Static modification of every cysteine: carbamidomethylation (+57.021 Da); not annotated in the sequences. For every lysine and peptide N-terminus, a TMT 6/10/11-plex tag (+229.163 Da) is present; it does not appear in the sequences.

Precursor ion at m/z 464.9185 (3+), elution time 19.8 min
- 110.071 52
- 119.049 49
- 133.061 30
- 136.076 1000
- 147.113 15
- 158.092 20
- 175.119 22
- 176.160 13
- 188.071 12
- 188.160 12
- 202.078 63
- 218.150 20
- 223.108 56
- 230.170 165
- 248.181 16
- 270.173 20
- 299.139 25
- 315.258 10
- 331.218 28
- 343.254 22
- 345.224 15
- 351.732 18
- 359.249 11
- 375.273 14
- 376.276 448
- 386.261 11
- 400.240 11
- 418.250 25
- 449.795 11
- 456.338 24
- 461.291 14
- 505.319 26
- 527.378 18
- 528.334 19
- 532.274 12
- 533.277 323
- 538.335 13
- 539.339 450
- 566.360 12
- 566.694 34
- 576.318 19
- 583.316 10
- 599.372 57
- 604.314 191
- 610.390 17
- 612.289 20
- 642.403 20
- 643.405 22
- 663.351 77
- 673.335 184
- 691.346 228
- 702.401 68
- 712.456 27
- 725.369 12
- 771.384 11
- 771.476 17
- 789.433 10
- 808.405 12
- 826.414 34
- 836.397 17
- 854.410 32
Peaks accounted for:
| m/z | ion |
|---|---|
| 136.076 | imm Y |
| 539.339 | y2 |
| 376.276 | y1 |
| 533.277 | b3 |
| 691.346 | b5 |
| 604.314 | b4 |
| 673.335 | b5-H2O |
| 230.170 | intact tag |
| 663.351 | a5 |
| 702.401 | y3 |
| 826.414 | a6 |
| 854.410 | b6 |
| 331.218 | b1 |
| 418.250 | b2 |
| 270.173 | y2^2+ |
| 576.318 | a4 |
| 836.397 | b6-H2O |
| 400.240 | b2-H2O |
| 359.249 | y1-NH3 |
| 789.433 | y4 |
Sequence: TSDASYYK (99%)
Precursor mass error: -0.1 ppm | Backbone bonds with an ion: 7 of 7 | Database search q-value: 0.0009

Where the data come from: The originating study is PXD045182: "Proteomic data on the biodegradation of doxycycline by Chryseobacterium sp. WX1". The biological material was derived from Chryseobacterium sp. P567. A doxycycline-degrading bacterium, Chryseobacterium sp. WX1, was studied to understand the molecular basis of doxycycline degradation. Cells were grown in triplicate in degradation medium with or without doxycycline (50 mg/L) for 24 h, and proteomes were compared by TMT-labelled quantitative proteomics, with the pooled TMT sample fractionated into 14 runs. Sample conditions: strain: WX1; material: cells; time: 24 h; medium: doxycycline degradation medium. The sample was digested using trypsin. Setup: Orbitrap Exploris 480, HCD.